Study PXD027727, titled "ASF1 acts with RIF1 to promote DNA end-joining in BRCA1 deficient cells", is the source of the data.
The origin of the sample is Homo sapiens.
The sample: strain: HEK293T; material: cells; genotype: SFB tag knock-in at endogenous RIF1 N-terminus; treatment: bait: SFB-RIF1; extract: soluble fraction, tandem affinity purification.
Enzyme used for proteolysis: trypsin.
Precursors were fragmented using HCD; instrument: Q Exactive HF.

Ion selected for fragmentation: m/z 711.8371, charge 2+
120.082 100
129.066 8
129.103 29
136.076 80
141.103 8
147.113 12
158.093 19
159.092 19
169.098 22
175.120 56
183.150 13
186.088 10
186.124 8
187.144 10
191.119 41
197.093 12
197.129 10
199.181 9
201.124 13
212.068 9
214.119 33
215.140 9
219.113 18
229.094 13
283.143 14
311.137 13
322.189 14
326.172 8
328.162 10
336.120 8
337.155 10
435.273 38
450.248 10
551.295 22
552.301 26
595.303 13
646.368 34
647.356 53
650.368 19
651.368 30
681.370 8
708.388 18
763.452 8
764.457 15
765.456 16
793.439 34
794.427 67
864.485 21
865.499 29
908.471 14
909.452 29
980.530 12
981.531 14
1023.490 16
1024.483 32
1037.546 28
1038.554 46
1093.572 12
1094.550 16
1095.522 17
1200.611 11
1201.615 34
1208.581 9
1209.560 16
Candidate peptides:
1) VNNADDFPN(deam)LFR [0.99]
PTMs: deamidation on N9 | Theoretical neutral mass: 1421.6575 Da | Precursor mass error: +1.5 ppm | Intensity explained: 37% | Organism: Homo sapiens | Observed mass: 1421.660 Da
Assignments: imm F = 120.082 | y1-NH3 = 158.093 | y1 = 175.120 | a2 = 186.124 | b2-NH3 = 197.093 | b2 = 214.119 | b3-NH3 = 311.137 | y2 = 322.189 | PN(deam)L internal = 326.172 | b3 = 328.162 | y3 = 435.273 | y5 = 647.356 | y6 = 794.427 | y7 = 909.452 | y8 = 1024.483 | y9 = 1095.522 | y10 = 1209.560